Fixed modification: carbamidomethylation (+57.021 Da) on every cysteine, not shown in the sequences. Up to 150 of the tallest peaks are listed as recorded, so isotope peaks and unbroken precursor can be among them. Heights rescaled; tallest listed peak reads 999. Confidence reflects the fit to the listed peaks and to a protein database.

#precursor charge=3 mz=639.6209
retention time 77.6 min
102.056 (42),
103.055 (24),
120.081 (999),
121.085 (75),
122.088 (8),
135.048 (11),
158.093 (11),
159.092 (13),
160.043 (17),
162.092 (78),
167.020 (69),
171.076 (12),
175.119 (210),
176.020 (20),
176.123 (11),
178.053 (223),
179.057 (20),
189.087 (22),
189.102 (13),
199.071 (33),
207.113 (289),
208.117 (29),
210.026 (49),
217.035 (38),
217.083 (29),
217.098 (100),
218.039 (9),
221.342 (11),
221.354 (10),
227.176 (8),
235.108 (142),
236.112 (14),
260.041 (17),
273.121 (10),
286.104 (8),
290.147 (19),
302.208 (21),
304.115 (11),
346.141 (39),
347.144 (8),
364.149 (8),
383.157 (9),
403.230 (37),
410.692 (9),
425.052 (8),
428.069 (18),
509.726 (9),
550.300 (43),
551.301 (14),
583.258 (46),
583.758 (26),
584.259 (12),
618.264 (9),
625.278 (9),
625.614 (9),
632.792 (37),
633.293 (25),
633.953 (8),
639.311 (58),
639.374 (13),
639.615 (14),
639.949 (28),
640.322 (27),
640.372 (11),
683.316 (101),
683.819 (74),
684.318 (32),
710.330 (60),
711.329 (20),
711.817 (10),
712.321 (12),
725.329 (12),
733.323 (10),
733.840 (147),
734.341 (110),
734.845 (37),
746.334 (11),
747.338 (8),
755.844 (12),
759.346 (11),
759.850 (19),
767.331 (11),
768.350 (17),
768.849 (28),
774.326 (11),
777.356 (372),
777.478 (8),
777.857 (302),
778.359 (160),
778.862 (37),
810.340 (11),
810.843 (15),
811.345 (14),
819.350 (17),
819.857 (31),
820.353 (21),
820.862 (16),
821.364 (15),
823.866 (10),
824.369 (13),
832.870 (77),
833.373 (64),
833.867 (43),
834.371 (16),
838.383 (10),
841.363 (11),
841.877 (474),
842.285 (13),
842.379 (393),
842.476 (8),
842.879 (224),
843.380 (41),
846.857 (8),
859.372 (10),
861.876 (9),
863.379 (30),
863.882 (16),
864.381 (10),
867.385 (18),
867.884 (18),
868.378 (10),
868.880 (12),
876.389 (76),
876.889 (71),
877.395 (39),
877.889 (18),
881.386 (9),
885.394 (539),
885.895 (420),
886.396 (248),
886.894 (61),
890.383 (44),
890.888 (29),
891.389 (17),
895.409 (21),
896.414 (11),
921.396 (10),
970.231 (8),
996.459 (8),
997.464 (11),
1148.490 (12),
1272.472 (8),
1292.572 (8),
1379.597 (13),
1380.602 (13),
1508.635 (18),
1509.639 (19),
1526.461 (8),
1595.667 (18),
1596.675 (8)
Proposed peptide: unassigned
Precursor neutral mass: 1915.841 Da

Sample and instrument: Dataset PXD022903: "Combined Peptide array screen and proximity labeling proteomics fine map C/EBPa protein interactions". The sample was sourced from Homo sapiens. Recorded for this sample: strain: NB4; material: cells; genotype: BirA* ligase only (control); extract: neutravidin pulldown of biotinylated proteins; method: BioID, label-free DDA, Q Exactive HF-X. The peptides come from proteins digested with trypsin. Fragmented by HCD.